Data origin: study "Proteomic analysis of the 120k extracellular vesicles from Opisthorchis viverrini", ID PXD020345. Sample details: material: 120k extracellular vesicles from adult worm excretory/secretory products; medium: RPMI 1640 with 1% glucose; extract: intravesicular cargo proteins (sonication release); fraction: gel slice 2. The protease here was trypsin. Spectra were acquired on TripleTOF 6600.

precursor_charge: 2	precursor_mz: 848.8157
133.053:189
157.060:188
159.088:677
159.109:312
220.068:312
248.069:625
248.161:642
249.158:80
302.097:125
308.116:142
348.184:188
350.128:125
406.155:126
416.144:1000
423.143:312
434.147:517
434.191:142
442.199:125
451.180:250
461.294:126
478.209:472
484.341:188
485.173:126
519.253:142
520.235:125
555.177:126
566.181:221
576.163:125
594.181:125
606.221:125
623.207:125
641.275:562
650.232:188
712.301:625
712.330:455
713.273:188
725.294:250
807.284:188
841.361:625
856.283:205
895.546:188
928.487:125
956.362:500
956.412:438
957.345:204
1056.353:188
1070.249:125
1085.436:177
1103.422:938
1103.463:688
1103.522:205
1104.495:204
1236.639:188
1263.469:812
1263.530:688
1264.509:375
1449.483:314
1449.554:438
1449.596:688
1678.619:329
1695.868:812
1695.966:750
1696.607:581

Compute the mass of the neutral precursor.
Applying (m/z − 1.00728) × 2 yields 1695.617 Da.

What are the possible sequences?
C(+57.02)SWC(+57.02)FDEAYDDTK (99%)

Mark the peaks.
a2 at 220.068; b2 at 248.069; y2 at 248.161; internal AYD at 350.128; a3 at 406.155; b3-18 at 416.144; b3 at 434.147; y4 at 478.209; a4 at 566.181; b4-18 at 576.163; b4 at 594.181; y5 at 641.275; y6 at 712.301; y11(2+) at 725.294; y7 at 841.361; b6 at 856.283; y8 at 956.362; b8 at 1056.353; y9-18 at 1085.436; y9 at 1103.463; y10 at 1263.469; b11 at 1449.483; y11 at 1449.554; prec at 1696.607

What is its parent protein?
Integrin beta (T265_06942, A0A074ZIS4), residues 46 to 58; it is shared, with other genes numbering 1.

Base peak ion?
The peak at m/z 416.144 belongs to b3-18, i.e. the first 3 residues (CSW), charge 1+ after loss of water.

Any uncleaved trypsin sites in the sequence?
Count: 0.